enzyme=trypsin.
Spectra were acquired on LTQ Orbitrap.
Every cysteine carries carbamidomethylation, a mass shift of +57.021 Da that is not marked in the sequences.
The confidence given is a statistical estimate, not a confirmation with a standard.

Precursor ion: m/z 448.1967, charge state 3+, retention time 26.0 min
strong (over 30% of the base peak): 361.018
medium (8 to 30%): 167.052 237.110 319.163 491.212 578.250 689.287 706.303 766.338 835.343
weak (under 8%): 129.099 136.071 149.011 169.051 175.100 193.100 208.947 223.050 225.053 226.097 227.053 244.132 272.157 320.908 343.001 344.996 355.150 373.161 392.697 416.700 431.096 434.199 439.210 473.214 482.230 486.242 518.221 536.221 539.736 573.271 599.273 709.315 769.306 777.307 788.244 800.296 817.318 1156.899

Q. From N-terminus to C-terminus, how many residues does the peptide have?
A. A total of 12 residues.

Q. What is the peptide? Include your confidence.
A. {"TYDKEQSGDGSR": "confident, 99%"}

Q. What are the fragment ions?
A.
| m/z | ion |
|---|---|
| 835.343 | y8 |
| 706.303 | y7 |
| 578.250 | y6 |
| 689.287 | y7-NH3 |
| 237.110 | y5-H2O²⁺ |
| 319.163 | y3 |
| 491.212 | y5 |
| 817.318 | y8-H2O |
| 434.199 | y4 |
| 482.230 | y9²⁺ |
| 539.736 | y10²⁺ |
| 473.214 | y5-H2O |

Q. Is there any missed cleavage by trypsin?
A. The count is 1, after K4.

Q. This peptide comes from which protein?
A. Filaggrin (FLG, P20930), residues 2193 to 2204.

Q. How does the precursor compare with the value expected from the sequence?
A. Error in ppm: -8.5 (calculated m/z 448.2005).

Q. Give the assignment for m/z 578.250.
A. The ion y6 gives the peak at m/z 578.250; it corresponds to the last 6 residues (SGDGSR), charge 1+.